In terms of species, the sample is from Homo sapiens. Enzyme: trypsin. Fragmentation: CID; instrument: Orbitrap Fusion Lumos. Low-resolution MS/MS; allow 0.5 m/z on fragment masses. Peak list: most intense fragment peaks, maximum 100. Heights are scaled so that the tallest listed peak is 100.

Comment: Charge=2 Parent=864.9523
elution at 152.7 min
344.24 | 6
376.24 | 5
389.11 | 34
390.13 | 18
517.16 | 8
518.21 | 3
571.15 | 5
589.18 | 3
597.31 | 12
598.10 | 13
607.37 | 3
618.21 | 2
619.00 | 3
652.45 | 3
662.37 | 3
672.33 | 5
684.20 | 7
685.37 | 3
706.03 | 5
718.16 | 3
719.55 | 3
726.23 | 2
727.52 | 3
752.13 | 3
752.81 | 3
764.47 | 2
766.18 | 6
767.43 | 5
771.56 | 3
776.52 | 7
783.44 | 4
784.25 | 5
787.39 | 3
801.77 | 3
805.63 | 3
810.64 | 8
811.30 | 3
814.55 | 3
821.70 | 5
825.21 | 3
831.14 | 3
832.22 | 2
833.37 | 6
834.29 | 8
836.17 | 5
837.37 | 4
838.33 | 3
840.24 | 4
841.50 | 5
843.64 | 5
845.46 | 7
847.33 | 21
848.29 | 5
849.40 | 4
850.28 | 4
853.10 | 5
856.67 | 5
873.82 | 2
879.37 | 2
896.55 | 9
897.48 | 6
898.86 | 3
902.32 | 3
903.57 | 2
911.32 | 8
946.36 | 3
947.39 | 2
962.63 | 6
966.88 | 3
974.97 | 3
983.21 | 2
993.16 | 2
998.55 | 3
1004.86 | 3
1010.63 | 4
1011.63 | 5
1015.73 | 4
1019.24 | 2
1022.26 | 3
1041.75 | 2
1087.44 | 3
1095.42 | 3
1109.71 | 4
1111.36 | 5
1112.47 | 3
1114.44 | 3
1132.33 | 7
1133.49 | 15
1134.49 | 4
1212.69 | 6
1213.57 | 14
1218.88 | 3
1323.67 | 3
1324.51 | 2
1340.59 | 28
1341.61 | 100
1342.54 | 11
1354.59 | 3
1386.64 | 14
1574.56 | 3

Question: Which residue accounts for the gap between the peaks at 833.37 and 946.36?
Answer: gap=112.99; residue=leucine or isoleucine (L/I); residue mass=113.08

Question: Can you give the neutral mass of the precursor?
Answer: From (m/z − 1.00728) × 2 we get 1727.890 Da.

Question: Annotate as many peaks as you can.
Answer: 389.11 = y3 +PLC(+57.02); 517.16 = y4 +Q; 618.21 = y5 +T; 833.37 = y7 +NT; 946.36 = y8 +L; 344.24 = b1 +(+229.16)-N; 597.31 = b4 +PGV; 783.44 = b5 +W; 896.55 = b6 +L; 1010.63 = b7 +N; 1212.69 = b9 +TT; 1340.59 = b10 +Q; 1114.44 = y9-H2O; 1213.57 = y10-H2O; 879.37 = b6-NH3; 1323.67 = b10-NH3; 518.21 = y4 isotope; 897.48 = b6 isotope; 947.39 = y8 isotope; 1324.51 = b10-NH3 isotope

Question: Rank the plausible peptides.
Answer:
  (+229.16)-NPGVWLNTTQPLC(+57.02), probability 0.99

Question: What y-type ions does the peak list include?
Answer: y3, y4, y5, y7 and y8.

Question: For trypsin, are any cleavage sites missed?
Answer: No missed cleavages.

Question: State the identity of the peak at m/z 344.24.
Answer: Ion: b1. m/z: 344.24. Corresponds to the first residue (N), charge 1+.

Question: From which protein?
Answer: Methyl-CpG-binding domain protein 3 (MBD3, O95983), residues 203 to 215.